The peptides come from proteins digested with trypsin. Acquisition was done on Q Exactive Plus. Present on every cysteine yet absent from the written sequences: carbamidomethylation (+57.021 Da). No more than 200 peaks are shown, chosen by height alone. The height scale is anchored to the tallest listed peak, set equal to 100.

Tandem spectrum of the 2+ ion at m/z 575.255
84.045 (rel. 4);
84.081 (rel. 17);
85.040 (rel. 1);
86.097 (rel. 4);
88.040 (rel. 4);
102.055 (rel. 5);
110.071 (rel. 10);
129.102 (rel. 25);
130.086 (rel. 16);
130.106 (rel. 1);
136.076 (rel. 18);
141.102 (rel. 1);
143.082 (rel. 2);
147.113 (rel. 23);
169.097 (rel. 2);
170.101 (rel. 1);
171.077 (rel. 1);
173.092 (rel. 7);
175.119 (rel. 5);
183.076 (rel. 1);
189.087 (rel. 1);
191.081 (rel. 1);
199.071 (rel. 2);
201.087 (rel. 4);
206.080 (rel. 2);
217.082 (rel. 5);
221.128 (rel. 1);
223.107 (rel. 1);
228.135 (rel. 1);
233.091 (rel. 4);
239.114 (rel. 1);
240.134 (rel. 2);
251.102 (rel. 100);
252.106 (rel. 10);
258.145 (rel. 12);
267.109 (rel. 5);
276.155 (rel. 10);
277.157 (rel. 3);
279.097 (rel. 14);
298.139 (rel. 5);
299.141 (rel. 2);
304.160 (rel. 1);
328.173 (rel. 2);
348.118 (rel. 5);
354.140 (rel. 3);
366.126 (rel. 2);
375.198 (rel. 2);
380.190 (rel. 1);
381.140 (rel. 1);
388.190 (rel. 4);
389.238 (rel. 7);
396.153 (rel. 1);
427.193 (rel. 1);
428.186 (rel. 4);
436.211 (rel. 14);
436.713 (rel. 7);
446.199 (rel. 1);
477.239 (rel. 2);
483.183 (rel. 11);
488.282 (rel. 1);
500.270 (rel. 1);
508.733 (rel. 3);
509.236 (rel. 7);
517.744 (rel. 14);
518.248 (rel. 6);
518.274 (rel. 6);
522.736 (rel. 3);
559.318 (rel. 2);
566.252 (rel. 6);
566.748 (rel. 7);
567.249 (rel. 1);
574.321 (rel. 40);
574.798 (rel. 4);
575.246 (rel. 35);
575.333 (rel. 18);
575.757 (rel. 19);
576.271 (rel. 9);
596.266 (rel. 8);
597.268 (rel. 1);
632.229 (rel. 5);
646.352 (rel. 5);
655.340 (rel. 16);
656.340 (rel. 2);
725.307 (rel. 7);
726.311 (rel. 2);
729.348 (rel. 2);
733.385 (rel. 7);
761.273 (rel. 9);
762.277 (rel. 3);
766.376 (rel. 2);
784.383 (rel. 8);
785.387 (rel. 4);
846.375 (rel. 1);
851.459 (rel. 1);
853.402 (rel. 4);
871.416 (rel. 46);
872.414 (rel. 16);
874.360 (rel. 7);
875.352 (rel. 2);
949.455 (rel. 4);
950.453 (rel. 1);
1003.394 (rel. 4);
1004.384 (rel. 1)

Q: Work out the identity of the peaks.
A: 84.045 = immonium E-H2O | 84.081 = immonium K-NH3 | 86.097 = immonium L/I | 88.040 = a1 | 102.055 = immonium E | 110.071 = immonium H | 129.102 = y1-H2O | 130.086 = y1-NH3 | 130.106 = y1-H2O isotope | 136.076 = immonium Y | 147.113 = y1 | 189.087 = int SE-CO | 199.071 = int SE-H2O | 217.082 = int SE | 239.114 = int EH-CO | 251.102 = a2 | 252.106 = a2 isotope | 258.145 = y2-H2O | 267.109 = int EH | 276.155 = y2 | 277.157 = y2 isotope | 279.097 = b2 | 328.173 = y5++ | 348.118 = b3-H2O | 354.140 = int SEH | 366.126 = b3 | 380.190 = int HEL | 381.140 = b6++ | 389.238 = y3 | 396.153 = int EHE | 436.211 = y7++ | 436.713 = y7++ isotope | 483.183 = int SEHE | 500.270 = y4-H2O | 508.733 = y8-H2O++ | 509.236 = int EHEL | 517.744 = y8++ | 518.248 = y8++ isotope | 566.252 = parent-H2O++ | 566.748 = parent-NH3++ | 567.249 = parent-NH3++ isotope | 632.229 = b5 | 655.340 = y5 | 656.340 = y5 isotope | 761.273 = b6 | 762.277 = b6 isotope | 766.376 = y6-H2O | 784.383 = y6 | 785.387 = y6 isotope | 853.402 = y7-H2O | 871.416 = y7 | 872.414 = y7 isotope | 874.360 = b7 | 1003.394 = b8

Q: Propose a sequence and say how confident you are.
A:
1. N(deam)YSEHELEK (almost certain, 99%)

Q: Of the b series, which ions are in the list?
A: b2, b3, b5, b6, b7 and b8.